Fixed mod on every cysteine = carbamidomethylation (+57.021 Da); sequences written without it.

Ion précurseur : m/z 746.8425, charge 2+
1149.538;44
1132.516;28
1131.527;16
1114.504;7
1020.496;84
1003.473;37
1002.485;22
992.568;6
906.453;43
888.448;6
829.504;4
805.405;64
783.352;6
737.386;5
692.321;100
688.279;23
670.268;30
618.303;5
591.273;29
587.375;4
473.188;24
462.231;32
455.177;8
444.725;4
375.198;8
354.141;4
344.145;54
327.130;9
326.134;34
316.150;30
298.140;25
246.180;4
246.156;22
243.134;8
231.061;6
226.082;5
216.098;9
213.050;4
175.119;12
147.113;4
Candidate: DS[Formyl]LENTLTESEAR (45%); [Formyl]-DSLENTLTESEAR (40%)
Fragment assignments (best match): 175.119 y1, 246.156 y2, 375.198 y3, 462.231 y4, 591.273 y5, 692.321 y6, 805.405 y7, 906.453 y8, 1020.496 y9, 1149.538 y10, 231.061 b2, 344.145 b3, 473.188 b4, 688.279 b6, 888.448 y8-H2O, 444.725 y8-H2O 2+, 1002.485 y9-H2O, 1003.473 y9-NH3, 1131.527 y10-H2O, 1132.516 y10-NH3, 213.050 b2-H2O, 326.134 b3-H2O, 455.177 b4-H2O, 670.268 b6-H2O, 783.352 b7-H2O, 316.150 a3, 216.098 internal NT, 243.134 internal LE

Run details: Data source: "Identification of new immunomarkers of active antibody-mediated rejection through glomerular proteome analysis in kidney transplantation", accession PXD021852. The sample analysed here came from Homo sapiens. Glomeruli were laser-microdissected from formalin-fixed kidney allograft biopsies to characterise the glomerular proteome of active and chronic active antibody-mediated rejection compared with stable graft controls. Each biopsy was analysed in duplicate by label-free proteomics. Sample conditions: material: laser-microdissected glomeruli from FFPE kidney allograft biopsy. Proteins were cut into peptides with trypsin. Instrument: Orbitrap Fusion Lumos.